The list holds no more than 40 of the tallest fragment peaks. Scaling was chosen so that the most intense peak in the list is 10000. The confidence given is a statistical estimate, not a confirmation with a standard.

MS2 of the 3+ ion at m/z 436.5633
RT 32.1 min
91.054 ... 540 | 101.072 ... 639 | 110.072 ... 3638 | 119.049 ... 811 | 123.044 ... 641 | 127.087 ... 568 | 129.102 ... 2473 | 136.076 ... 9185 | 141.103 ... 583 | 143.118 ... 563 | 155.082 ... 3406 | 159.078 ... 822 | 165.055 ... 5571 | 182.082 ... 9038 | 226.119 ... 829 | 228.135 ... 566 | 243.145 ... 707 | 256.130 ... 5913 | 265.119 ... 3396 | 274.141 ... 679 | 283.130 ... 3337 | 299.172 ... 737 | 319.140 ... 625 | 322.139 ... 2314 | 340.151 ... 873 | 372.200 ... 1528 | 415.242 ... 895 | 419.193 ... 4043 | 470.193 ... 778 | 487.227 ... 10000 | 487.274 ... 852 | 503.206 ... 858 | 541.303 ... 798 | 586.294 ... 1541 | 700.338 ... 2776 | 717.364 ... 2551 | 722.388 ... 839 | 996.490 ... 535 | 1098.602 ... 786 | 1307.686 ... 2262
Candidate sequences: {"RSQDVNKQGLY": "confident"}
Mods: none
Error: +3.9 ppm
Bond coverage: 5 of 10
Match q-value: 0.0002
Source protein: Kinetochore protein NDC80 homolog (NDC80, O14777)
Protein's organism: Homo sapiens
Neutral mass: 1306.668 Da
Identified fragments: y1 +Y (182.08); y6 (722.39); b3 +RSQ (372.20); b4 +D (487.23); b5 +V (586.29); b6 +N (700.34); b9-NH3 (996.49); int. NK (243.15); int. QGL (299.17); imm(Q) (101.07); imm(Y) (136.08)

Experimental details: Organism: Homo sapiens. No protease was added before measurement. Source instrument: orbitrap.